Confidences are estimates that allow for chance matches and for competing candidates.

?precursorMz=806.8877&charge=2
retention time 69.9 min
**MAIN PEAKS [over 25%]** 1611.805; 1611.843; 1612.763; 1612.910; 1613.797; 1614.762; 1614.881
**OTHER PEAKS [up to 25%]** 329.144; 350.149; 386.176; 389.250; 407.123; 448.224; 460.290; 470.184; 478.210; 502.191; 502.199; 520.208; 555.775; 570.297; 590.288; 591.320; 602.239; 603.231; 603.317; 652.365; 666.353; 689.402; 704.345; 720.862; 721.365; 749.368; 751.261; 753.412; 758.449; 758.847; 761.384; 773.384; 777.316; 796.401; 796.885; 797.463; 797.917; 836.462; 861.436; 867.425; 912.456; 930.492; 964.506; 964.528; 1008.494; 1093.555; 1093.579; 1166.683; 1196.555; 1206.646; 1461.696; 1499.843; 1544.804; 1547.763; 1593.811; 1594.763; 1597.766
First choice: N[Deamidated]GM[Oxidation]SLEQFQTALTR
Match confidence: 0.90
Mods: deamidation on N1 and oxidation on M3; Chemical formula: C67H109N19O25S; Calculated mass: 1611.7563 Da; Explained intensity: 23%; Backbone bonds with an ion: 9 of 13; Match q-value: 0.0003
What each peak is: 1612.763 is parent, 836.462 is y7, 689.402 is y6, 1093.555 is y9, 460.290 is y4, 502.199 is b5-18, 964.528 is y8, 520.208 is b5, 1206.646 is y10, 777.316 is b7, 749.368 is y13(2+), 721.365 is y12(2+)+i, 389.250 is y3, 407.123 is b4, 720.862 is y12(2+)

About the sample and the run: Digest: trypsin. Spectra from timsTOF HT.